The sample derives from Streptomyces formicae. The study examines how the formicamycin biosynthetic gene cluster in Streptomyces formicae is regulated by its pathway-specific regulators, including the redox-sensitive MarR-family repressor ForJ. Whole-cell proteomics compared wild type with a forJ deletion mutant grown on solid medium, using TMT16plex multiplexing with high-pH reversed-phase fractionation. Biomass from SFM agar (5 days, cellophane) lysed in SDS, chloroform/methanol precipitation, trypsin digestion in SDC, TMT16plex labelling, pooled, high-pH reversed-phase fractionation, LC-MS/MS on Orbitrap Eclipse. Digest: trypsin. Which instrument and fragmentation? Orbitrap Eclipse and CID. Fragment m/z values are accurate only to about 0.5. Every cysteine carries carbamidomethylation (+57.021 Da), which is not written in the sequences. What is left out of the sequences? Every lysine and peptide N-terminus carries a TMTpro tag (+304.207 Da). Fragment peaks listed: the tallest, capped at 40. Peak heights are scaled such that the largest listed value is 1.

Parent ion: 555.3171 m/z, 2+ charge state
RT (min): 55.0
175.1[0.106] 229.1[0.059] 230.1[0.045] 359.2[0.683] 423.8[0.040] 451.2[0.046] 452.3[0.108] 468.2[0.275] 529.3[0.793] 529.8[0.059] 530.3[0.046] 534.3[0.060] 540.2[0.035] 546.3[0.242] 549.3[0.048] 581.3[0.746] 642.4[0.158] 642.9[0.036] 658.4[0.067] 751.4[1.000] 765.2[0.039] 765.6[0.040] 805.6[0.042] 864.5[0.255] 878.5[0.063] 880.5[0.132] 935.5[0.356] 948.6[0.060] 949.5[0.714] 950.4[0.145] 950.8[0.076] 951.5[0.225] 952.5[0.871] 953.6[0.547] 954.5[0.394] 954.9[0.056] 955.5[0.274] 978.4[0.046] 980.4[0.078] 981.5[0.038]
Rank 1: FEPSVAR (confidence 95%)
Modifications: only the fixed ones | Chemical formula: C44[13C]7H81N11[15N]2O14 | Calculated mass: 1108.6201 Da | Precursor mass error: -0.5 ppm | Intensity explained: 30% | Bond coverage: 5 of 6 | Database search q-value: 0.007 | Protein match: Putative glycosyltransferase (KY5_4995c, A0A291QEX9) | Organism: Streptomyces formicae | Observed mass: 1108.620 Da | Residues the ladder does not order: P3-S4
Peak labels: 175.1 -> y1; 529.3 -> y5; 658.4 -> y6; 452.3 -> b1; 581.3 -> b2; 765.6 -> b4; 864.5 -> b5; 935.5 -> b6; 229.1 -> y2-NH3; 546.3 -> precursor-H2O²⁺